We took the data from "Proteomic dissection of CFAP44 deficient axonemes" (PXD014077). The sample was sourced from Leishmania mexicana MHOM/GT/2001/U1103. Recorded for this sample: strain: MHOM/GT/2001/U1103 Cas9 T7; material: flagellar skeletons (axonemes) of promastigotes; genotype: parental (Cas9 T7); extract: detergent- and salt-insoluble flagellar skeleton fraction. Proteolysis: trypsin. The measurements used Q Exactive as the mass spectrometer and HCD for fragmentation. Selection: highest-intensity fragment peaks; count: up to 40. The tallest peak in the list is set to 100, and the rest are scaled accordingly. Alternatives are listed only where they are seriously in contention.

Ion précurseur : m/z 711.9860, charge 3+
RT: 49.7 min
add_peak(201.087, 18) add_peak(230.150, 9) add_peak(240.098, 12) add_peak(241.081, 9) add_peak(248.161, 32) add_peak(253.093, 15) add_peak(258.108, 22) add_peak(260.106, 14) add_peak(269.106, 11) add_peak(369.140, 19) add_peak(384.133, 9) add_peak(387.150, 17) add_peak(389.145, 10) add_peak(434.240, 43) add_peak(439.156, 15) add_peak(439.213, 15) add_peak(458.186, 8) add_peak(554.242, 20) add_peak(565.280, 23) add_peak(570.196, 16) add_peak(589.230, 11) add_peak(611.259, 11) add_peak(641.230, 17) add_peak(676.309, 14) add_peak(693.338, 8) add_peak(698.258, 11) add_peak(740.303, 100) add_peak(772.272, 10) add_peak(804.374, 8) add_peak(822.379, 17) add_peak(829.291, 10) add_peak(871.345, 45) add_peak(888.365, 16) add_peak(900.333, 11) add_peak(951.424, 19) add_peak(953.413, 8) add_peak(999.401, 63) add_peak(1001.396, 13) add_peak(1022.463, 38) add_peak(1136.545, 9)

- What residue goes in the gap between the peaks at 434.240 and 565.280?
  Spacing 131.040 -> methionine (M), residue mass 131.040.

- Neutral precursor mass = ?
  2132.936 Da, calculated as (m/z − 1.00728) × 3.

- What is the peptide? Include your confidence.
  VAMHDGEMQIAEEQMWTK - 0.99

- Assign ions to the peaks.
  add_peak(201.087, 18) [int AE] add_peak(230.150, 9) [y2-H2O+] add_peak(240.098, 12) [int EQ-H2O] add_peak(241.081, 9) [unassigned] add_peak(248.161, 32) [y2+] add_peak(253.093, 15) [int HD] add_peak(258.108, 22) [int EQ] add_peak(260.106, 14) [int MQ] add_peak(269.106, 11) [int MH] add_peak(369.140, 19) [int EEQ-H2O] add_peak(384.133, 9) [int MHD] add_peak(387.150, 17) [int EEQ] add_peak(389.145, 10) [unassigned] add_peak(434.240, 43) [y3+] add_peak(439.156, 15) [int HDGE] add_peak(439.213, 15) [b4+] add_peak(458.186, 8) [int AEEQ] add_peak(554.242, 20) [b5+] add_peak(565.280, 23) [y4+] add_peak(570.196, 16) [unassigned] add_peak(589.230, 11) [unassigned] add_peak(611.259, 11) [b6+] add_peak(641.230, 17) [unassigned] add_peak(676.309, 14) [y5-NH3+] add_peak(693.338, 8) [y5+] add_peak(698.258, 11) [unassigned] add_peak(740.303, 100) [b7+] add_peak(772.272, 10) [unassigned] add_peak(804.374, 8) [y6-H2O+] add_peak(822.379, 17) [y6+] add_peak(829.291, 10) [unassigned] add_peak(871.345, 45) [b8+] add_peak(888.365, 16) [unassigned] add_peak(900.333, 11) [unassigned] add_peak(951.424, 19) [y7+] add_peak(953.413, 8) [unassigned] add_peak(999.401, 63) [b9+] add_peak(1001.396, 13) [unassigned] add_peak(1022.463, 38) [y8+] add_peak(1136.545, 9) [unassigned]

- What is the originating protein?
  Paraflagellar rod protein 1D (LMXM_08_29_1750, E9ALP8), residues 203 to 220 (other genes whose proteins hold it: 1).

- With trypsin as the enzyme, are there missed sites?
  Zero.

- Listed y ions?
  y2, y3, y4, y5, y6, y7 and y8.

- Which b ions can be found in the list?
  b4, b5, b6, b7, b8 and b9.